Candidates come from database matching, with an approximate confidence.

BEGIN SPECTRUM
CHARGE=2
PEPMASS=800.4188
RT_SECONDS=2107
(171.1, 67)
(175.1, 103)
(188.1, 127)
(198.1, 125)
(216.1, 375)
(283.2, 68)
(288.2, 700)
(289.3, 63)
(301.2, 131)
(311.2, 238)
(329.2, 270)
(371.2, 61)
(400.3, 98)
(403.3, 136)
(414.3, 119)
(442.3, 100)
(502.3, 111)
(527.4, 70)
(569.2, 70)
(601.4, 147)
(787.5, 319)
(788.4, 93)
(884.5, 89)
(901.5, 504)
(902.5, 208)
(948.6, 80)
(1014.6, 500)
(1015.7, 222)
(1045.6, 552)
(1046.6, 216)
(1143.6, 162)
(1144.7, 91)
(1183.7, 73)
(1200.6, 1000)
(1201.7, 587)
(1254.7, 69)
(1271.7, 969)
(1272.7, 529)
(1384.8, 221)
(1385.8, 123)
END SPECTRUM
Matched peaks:
* 175.1 = y1 +R
* 288.2 = y2 +I
* 403.3 = y3 +D
* 502.3 = y4 +V
* 601.4 = y5 +V
* 787.5 = y7 +GE
* 901.5 = y8 +N
* 1014.6 = y9 +L
* 1143.6 = y10 +E
* 1200.6 = y11 +G
* 1271.7 = y12 +A
* 1384.8 = y13 +L
* 216.1 = b2 +NT
* 329.2 = b3 +L
* 400.3 = b4 +A
* 884.5 = y8-NH3
* 442.3 = y8-H2O(2+)
* 1183.7 = y11-NH3
* 1254.7 = y12-NH3
* 198.1 = b2-H2O
* 311.2 = b3-H2O
* 569.2 = b6-NH3
* 188.1 = a2
* 301.2 = a3
* 788.4 = y7 13C
* 902.5 = y8 13C
* 1015.7 = y9 13C
* 1144.7 = y10 13C
* 1201.7 = y11 13C
* 1272.7 = y12 13C
* 1385.8 = y13 13C
Best candidate: NTLAGELNGEVVDIR
How sure: 0.99
Other contenders: none found
Elemental formula: C67H114N20O25
Precursor error: -2.1 ppm
Bonds covered: 12 of 14
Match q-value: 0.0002
Neutral mass: 1598.823 Da

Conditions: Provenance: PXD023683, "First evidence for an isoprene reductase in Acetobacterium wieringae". Experimental condition: organism: enrichment culture (Acetobacterium wieringae and Comamonas sp.); material: cells; medium: H2/bicarbonate minimal medium; treatment: no isoprene; time: 10 days. Proteins were proteolysed with trypsin. Fragmentation was carried out by HCD, with Orbitrap Fusion Lumos as the instrument. The fragment scans are low resolution (about ±0.5 m/z).